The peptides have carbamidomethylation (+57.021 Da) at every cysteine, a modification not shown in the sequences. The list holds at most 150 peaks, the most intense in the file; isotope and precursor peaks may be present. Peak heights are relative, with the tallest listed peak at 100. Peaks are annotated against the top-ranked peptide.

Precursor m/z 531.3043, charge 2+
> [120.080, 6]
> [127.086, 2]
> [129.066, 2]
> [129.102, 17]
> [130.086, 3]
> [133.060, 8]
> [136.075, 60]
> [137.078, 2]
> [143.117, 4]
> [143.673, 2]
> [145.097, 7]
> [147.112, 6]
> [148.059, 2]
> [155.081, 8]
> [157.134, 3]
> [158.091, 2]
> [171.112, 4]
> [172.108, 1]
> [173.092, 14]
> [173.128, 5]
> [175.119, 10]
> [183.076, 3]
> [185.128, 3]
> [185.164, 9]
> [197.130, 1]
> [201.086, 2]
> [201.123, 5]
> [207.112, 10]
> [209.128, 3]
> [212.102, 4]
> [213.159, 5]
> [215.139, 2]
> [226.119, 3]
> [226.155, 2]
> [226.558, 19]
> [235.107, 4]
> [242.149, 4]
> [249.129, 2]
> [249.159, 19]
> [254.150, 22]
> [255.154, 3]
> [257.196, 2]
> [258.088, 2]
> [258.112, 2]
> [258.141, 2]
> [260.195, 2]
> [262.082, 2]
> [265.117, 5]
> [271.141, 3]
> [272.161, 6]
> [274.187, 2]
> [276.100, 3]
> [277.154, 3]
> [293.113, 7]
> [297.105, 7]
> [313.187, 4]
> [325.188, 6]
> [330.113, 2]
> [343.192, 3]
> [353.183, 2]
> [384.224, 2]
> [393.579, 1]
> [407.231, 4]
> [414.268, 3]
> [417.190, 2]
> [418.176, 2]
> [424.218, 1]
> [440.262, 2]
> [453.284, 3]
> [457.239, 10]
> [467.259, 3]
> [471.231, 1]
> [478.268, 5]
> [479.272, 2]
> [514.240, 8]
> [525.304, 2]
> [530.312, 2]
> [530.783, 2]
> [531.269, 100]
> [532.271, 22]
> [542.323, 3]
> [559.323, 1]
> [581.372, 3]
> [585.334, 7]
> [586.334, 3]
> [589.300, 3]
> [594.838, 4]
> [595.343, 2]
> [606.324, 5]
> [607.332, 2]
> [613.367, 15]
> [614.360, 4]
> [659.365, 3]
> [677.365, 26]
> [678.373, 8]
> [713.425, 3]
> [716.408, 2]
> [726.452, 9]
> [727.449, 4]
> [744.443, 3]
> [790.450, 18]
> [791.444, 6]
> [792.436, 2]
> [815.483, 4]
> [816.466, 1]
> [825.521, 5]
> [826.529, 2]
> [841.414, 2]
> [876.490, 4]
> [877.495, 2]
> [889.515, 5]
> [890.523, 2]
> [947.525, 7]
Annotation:
147.112 → y1 +K
260.195 → y2 +I
407.231 → y3 +M[Oxidation]
478.268 → y4 +A
606.324 → y5 +Q
677.365 → y6 +A
790.450 → y7 +L
889.515 → y8 +V
173.092 → b2 +AT
272.161 → b3 +V
129.102 → y1-H2O
130.086 → y1-NH3
414.268 → y4-CH4SO
589.300 → y5-NH3
613.367 → y6-CH4SO
726.452 → y7-CH4SO
825.521 → y8-CH4SO
155.081 → b2-H2O
254.150 → b3-H2O
145.097 → a2
271.141 → internal AQA
313.187 → internal LAQ
384.224 → internal LAQA
418.176 → internal AQAM[Oxidation]
255.154 → b3-H2O iso1
479.272 → y4 iso1
607.332 → y5 iso1
678.373 → y6 iso1
826.529 → y8-CH4SO iso1
890.523 → y8 iso1
Sequence: ATVLAQAM[Oxidation]IK
Confidence: high, 99%
Modifications: oxidation on M8 | Formula: C46H84N12O14S | Matched intensity: 30% | Bond coverage: 8 of 9 | Organism: Fervidobacterium changbaicum | Cleavage: one end was not made by the enzyme | Order not fixed by the main ion series: A1-T2

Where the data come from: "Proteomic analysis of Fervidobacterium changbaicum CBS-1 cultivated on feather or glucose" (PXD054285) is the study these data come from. Sample: Fervidobacterium changbaicum. Experimental condition: strain: CBS-1; genome: CP026721. Digestion enzyme: trypsin. Measurements were performed with Orbitrap Exploris 480 as the instrument.